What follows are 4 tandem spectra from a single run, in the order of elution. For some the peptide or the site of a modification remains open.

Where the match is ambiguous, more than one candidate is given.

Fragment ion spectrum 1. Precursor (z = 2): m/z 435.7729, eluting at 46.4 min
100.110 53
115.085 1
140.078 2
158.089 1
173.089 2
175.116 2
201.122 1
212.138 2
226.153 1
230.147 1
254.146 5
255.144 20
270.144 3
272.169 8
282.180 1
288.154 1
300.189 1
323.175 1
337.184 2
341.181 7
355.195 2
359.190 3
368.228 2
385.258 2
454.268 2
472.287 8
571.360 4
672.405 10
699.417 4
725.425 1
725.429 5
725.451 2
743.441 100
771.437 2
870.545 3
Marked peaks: y(1) at 175.12; y(2) at 272.17; y(3) at 385.26; y(4) at 472.29; y(6) at 672.41; y(2)-NH3 at 255.14; y(3)-NH3 at 368.23; y(4)-H2O at 454.27; precursor at 870.55; SLS-H2O internal at 270.14; VSL-H2O internal at 282.18; SLS internal at 288.15; VSL internal at 300.19
Call: VVSLSIPR (almost certain)
Share of listed intensity explained: 24%; Order taken from the database: S3-L4

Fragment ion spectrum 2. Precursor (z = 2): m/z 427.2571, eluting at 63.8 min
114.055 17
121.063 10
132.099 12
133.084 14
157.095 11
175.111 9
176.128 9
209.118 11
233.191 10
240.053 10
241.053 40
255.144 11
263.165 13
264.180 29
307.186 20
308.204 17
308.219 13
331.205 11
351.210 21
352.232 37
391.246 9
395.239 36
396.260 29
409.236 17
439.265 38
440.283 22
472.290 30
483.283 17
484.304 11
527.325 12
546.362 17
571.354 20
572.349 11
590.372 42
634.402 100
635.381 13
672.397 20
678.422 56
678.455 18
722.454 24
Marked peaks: none made
Call: unassigned

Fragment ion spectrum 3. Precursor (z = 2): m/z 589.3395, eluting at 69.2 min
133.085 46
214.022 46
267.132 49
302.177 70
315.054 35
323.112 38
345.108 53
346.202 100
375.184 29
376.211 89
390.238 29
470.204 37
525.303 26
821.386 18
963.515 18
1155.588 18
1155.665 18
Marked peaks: none made
Call: not identified

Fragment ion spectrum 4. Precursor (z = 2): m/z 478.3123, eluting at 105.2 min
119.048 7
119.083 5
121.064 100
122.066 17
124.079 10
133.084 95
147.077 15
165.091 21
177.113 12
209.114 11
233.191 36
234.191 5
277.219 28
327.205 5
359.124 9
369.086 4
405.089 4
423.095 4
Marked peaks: none made
Call: no reliable match

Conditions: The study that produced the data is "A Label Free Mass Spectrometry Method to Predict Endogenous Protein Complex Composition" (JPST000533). organism=Arabidopsis thaliana. Protein correlation profiling of native soluble leaf extracts from Arabidopsis to predict the composition of endogenous protein complexes. RuBisCO-depleted cytosol-enriched extracts from two biological replicates were separated by size exclusion and ion exchange chromatography, and each fraction was analysed by label-free LC-MS/MS; elution profiles were clustered to predict complexes. Leaf soluble proteins enriched by differential centrifugation, RuBisCO depleted, native SEC or mixed-bed IEX fractionation; fractions acetone precipitated, urea denatured, trypsin digested; label-free LC-MS/MS on TripleTOF 5600 (profiling) or Q Exactive (mutant SEC, CoIP). Digest: trypsin.